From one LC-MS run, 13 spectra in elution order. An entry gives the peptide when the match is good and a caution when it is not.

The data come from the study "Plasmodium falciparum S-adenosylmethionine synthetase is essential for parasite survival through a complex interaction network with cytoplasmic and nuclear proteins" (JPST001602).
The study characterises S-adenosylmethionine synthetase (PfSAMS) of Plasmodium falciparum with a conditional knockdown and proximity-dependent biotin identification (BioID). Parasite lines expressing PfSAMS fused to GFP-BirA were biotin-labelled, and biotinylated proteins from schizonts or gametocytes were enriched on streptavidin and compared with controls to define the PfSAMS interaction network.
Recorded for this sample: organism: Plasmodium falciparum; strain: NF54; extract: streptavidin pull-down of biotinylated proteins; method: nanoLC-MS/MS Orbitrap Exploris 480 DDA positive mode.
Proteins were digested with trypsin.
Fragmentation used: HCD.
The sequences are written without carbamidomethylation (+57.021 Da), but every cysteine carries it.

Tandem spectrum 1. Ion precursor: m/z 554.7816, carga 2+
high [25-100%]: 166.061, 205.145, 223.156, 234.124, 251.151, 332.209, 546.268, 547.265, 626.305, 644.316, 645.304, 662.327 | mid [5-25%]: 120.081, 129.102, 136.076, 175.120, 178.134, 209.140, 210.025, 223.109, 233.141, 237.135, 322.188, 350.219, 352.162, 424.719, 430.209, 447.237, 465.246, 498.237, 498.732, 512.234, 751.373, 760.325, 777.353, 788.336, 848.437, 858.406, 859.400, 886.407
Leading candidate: none found
Observed mass: 1107.549 Da

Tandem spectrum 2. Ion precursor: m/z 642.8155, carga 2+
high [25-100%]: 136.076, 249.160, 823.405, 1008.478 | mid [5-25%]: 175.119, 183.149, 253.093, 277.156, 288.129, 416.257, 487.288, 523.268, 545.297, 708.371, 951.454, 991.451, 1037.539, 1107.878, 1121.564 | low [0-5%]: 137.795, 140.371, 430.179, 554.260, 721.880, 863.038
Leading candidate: YLGQDYEQLR, 0.99
Modified residues: none
Theoretical neutral mass: 1283.6146 Da
Precursor error: +1.4 ppm
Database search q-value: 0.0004
Observed mass: 1283.616 Da
Order not fixed by the main ion series: Y6-E7, Q8-L9
Matched peaks:
imm(Y): 136.076
y1: 175.119
a2: 249.160
b2: 277.156
y3: 416.257
y5: 708.371
y6: 823.405
y7: 951.454
y8-NH3: 991.451
y8: 1008.478
y9: 1121.564

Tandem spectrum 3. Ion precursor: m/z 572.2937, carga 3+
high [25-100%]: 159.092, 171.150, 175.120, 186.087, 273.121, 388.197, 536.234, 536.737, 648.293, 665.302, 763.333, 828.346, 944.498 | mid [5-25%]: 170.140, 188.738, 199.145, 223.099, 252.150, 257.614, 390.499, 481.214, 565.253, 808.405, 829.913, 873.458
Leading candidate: not identified
Observed mass: 1713.859 Da

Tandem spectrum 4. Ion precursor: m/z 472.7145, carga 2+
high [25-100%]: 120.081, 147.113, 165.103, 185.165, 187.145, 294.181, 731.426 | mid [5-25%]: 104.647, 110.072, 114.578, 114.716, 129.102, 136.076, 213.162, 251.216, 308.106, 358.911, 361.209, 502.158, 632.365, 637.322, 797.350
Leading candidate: unassigned
Observed mass: 943.414 Da

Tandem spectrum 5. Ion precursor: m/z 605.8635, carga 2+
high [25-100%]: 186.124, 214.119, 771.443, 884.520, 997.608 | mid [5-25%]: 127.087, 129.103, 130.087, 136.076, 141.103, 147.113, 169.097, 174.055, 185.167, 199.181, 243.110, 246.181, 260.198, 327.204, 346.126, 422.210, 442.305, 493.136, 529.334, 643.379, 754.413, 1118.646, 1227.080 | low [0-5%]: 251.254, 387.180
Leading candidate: NVLLQNSPVVK, 0.99
Modified residues: none
Theoretical neutral mass: 1209.7081 Da
Precursor error: +3.6 ppm
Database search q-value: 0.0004
Observed mass: 1209.712 Da
Order not fixed by the main ion series: N1-V2, P8-V9
Matched peaks:
y1-H2O: 129.103
y1-NH3: 130.087
y1: 147.113
a2: 186.124
b2: 214.119
internal QN: 243.110
y2: 246.181
b3: 327.204
y4: 442.305
y5: 529.334
y6: 643.379
y7-NH3: 754.413
y7: 771.443
y8: 884.520
y9: 997.608

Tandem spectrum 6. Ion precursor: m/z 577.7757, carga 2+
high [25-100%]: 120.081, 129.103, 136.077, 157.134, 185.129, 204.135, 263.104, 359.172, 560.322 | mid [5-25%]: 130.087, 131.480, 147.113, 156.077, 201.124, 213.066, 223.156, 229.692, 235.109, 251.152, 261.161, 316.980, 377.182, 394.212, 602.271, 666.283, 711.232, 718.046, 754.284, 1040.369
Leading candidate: unassigned
Observed mass: 1153.537 Da

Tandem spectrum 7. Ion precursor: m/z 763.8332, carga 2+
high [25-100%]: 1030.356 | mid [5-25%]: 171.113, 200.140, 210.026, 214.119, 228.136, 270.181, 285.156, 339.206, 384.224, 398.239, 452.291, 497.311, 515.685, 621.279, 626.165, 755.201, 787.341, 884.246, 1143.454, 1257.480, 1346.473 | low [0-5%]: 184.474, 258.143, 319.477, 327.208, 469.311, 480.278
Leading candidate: none found
Observed mass: 1525.652 Da

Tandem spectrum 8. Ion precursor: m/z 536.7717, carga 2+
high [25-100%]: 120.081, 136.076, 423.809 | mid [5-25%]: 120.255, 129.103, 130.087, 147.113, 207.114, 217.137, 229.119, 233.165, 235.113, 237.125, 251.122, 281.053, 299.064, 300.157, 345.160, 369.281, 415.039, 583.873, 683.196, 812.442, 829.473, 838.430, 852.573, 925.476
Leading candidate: none found
Observed mass: 1071.529 Da

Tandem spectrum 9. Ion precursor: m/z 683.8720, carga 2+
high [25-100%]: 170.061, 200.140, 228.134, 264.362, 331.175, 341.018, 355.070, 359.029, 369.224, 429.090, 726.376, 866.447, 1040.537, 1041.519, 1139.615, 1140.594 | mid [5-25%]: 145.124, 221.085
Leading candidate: NLVNSLDEIPPR, 0.90
Modified residues: none
Theoretical neutral mass: 1365.7252 Da
Precursor error: +3.1 ppm
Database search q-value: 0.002
Observed mass: 1365.729 Da
Order not fixed by the main ion series: N1-L2, N4-L6, D7-I9, P10-R12
Matched peaks:
a2: 200.140
b2: 228.134
y3: 369.224
y6: 726.376
y9: 1040.537
y10: 1139.615

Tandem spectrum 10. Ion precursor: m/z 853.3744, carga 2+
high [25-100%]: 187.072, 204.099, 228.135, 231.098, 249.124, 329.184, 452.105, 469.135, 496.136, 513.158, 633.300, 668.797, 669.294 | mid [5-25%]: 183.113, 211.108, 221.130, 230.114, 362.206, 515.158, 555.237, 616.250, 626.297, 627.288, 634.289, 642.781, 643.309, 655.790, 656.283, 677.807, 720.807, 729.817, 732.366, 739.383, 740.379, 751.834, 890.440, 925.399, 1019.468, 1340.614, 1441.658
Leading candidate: unassigned
Observed mass: 1704.734 Da

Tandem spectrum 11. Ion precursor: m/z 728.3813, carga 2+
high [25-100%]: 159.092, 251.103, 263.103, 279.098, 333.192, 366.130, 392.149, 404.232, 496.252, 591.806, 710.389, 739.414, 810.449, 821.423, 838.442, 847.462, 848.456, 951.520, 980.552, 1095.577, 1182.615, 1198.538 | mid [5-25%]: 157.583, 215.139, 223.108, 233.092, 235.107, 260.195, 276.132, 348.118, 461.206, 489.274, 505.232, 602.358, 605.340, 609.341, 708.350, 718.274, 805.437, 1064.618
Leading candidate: FDELLQTLGTYR, 0.99
Modified residues: none
Theoretical neutral mass: 1454.7405 Da
Precursor error: +5.2 ppm
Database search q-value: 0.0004
Observed mass: 1454.748 Da
Order not fixed by the main ion series: F1-D2, G9-R12
Matched peaks:
a2: 235.107
b2: 263.103
b3: 392.149
y4: 496.252
b4: 505.232
y5: 609.341
y6: 710.389
y7-NH3: 821.423
y7: 838.442
y8: 951.520
y9: 1064.618

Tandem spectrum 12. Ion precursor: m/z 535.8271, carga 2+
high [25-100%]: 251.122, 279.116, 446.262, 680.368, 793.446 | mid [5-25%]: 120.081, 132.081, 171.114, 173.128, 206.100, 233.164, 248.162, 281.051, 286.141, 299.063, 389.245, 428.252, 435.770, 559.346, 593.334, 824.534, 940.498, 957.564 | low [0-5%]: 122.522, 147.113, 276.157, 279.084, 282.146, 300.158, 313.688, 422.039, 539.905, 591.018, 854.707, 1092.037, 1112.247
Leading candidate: IGDLLGIIEK, 0.90
Modified residues: none
Theoretical neutral mass: 1069.6383 Da
Precursor error: +1.2 ppm
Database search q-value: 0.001
Observed mass: 1069.640 Da
Order not fixed by the main ion series: G6-I7
Matched peaks:
y1: 147.113
b2: 171.114
y2: 276.157
b3: 286.141
y3: 389.245
y5: 559.346
y9: 957.564

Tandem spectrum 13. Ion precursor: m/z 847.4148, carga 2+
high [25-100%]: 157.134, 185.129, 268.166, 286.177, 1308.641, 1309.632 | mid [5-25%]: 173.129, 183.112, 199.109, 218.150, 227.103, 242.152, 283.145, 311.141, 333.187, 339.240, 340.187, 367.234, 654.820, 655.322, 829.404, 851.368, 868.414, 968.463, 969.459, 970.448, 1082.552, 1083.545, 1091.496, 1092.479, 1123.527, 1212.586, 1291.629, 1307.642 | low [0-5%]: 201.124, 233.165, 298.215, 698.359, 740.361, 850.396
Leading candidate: unidentified
Observed mass: 1692.815 Da